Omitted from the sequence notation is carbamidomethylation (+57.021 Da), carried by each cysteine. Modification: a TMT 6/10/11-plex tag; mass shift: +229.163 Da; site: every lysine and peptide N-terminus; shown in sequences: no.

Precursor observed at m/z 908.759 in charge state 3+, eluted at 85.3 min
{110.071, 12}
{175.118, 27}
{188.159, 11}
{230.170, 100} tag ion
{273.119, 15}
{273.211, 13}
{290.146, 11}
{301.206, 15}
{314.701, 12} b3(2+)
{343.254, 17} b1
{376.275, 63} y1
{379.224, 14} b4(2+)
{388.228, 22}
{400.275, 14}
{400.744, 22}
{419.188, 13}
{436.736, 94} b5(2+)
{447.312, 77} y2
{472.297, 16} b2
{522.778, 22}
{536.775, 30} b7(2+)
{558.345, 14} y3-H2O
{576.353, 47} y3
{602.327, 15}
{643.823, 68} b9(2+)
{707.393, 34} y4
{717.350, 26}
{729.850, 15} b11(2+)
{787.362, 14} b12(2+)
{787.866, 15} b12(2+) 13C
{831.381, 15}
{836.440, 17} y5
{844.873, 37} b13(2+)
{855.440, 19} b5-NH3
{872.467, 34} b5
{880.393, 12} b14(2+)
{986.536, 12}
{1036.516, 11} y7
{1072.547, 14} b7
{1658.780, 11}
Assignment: LEREN(+0.98)AEVDGDDDAEEMEAK
Probability: 99%
Chemical formula: C105[13C]8H180N26[15N]2O47S; Share of listed intensity explained: 74%; Bonds covered: 16 of 19; Protein match: Eukaryotic translation initiation factor 2 subunit 1 (EIF2S1, P05198); Order not shown by the fragments: A6-E7, V8-D9, G10-D11

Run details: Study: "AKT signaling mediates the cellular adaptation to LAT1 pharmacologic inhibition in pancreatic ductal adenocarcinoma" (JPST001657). The sample analysed here came from Homo sapiens. Sample conditions: strain: MIA PaCa-2; material: cells. Digestion was done with trypsin. Data were collected on Q Exactive.